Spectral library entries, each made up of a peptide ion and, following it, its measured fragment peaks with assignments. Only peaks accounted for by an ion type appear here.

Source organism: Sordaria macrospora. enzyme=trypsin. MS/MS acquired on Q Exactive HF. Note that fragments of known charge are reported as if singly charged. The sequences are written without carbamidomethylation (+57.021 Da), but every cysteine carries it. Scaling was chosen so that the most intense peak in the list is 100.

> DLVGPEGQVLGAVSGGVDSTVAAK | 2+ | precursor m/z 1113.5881
1. 229.118 10 (b2)
2. 242.150 16 (int LGA)
3. 284.124 11 (int GPE)
4. 289.188 14 (y3)
5. 576.339 12 (y6)
6. 691.364 14 (y7)
7. 796.381 20 (b8)
8. 904.474 26 (y10)
9. 991.508 71 (y11)
10. 1090.576 42 (y12)
11. 1104.585 12 (p-H2O²⁺)
12. 1136.593 11 (b12)
13. 1161.610 23 (y13)
14. 1218.634 100 (y14)
15. 1331.716 85 (y15)
16. 1430.785 37 (y16)
17. 1615.866 20 (y18)
18. 1841.958 28 (y20)
19. 1898.985 52 (y21)
20. 1998.058 13 (y22)
How sure: 99%

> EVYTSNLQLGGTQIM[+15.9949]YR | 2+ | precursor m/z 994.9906
1. 175.119 10 (y1)
2. 201.124 19 (a2)
3. 202.083 5 (int SN)
4. 211.108 5 (b2-H2O)
5. 229.119 21 (b2)
6. 237.124 8 (int YT-CO)
7. 247.108 5 (int YT-H2O)
8. 265.119 15 (int YT)
9. 303.130 7 (int TSN)
10. 315.167 6 (int SNL)
11. 338.182 13 (y2)
12. 374.171 11 (b3-H2O)
13. 392.182 11 (b3)
14. 416.214 9 (int TSNL)
15. 421.221 8 (y3-CH4SO)
16. 466.192 6 (int YTSN)
17. 475.220 23 (b4-H2O)
18. 485.219 22 (y3)
19. 493.230 6 (b4)
20. 562.253 11 (b5-H2O)
21. 598.302 13 (y4)
22. 662.365 5 (y5-CH4SO)
23. 676.291 5 (b6-H2O)
24. 677.282 5 (b6-NH3)
25. 694.301 4 (b6)
26. 726.361 12 (y5)
27. 763.406 6 (y6-CH4SO)
28. 789.376 24 (b7-H2O)
29. 807.390 14 (b7)
30. 820.434 16 (y7-CH4SO)
31. 827.408 8 (y6)
32. 877.455 72 (y8-CH4SO)
33. 884.431 24 (y7)
34. 941.453 100 (y8)
35. 990.538 50 (y9-CH4SO)
36. 1031.512 5 (b9-NH3)
37. 1054.537 65 (y9)
38. 1118.597 47 (y10-CH4SO)
39. 1165.576 15 (y10-NH3)
40. 1182.595 52 (y10)
41. 1231.683 16 (y11-CH4SO)
42. 1295.679 17 (y11)
43. 1345.724 17 (y12-CH4SO)
44. 1409.723 16 (y12)
45. 1432.757 21 (y13-CH4SO)
46. 1496.762 8 (y13)
47. 1533.808 9 (y14-CH4SO)
48. 1597.806 10 (y14)
How sure: 99%